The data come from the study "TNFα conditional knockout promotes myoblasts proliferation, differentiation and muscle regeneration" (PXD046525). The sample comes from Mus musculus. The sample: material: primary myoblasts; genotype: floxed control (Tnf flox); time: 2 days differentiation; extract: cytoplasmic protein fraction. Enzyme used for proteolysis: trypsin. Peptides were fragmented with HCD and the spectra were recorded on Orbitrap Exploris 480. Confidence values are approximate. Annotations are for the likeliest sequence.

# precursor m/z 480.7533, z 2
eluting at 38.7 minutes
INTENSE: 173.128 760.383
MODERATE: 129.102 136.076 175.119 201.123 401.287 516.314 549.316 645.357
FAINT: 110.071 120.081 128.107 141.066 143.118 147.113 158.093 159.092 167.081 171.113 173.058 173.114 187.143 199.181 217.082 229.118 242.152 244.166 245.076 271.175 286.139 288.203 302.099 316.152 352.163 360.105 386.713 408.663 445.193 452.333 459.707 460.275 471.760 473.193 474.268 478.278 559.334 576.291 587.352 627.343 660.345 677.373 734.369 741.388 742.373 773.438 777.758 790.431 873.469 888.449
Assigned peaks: 175.119 y1 +R, 288.203 y2 +I, 401.287 y3 +L, 516.314 y4 +D, 645.357 y5 +E, 760.383 y6 +D, 873.469 y7 +L, 201.123 b2 +SL, 316.152 b3 +D, 445.193 b4 +E, 158.093 y1-NH3, 271.175 y2-NH3, 627.343 y5-H2O, 742.373 y6-H2O, 173.128 a2, 217.082 int DE-CO, 229.118 int LD, 245.076 int DE, 360.105 int DED
Putative IDs: {"SLDEDLIR": "99%"}
Chemical formula: C40H69N11O16
Theoretical neutral mass: 959.4924 Da
Share of listed intensity explained: 78%
From protein: Ubiquitin-like modifier-activating enzyme 1 (Uba1, Q02053)
Residues: 377-384
Protein's organism: Mus musculus